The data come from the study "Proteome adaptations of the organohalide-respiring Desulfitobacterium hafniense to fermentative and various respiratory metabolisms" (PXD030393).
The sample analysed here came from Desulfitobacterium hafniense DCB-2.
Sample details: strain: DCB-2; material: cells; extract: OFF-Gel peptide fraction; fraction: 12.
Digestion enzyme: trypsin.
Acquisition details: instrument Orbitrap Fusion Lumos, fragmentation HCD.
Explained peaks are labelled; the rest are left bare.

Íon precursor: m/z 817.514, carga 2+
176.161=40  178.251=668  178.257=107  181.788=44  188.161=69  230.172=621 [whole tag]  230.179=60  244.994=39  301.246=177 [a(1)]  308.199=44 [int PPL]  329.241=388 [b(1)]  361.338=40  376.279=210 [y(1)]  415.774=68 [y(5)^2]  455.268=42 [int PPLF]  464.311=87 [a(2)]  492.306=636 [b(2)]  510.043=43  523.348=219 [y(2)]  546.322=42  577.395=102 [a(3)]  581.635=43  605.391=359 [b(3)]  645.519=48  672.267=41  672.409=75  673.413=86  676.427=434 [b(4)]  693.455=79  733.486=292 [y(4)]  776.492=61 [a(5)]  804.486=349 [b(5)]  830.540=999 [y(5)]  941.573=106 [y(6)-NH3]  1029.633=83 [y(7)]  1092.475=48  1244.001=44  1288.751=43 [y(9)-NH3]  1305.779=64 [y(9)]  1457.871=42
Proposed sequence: [TMT6plex]-VYIAQPPLFK[TMT6plex], 0.99
Modifications: a TMT 6/10/11-plex tag on the N-terminus and a TMT 6/10/11-plex tag on K10; Elemental formula: C75[13C]8H130N14[15N]2O17; Intensity explained: 76%; Backbone bonds with an ion: 8 of 9; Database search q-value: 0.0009; Precursor neutral mass: 1633.013 Da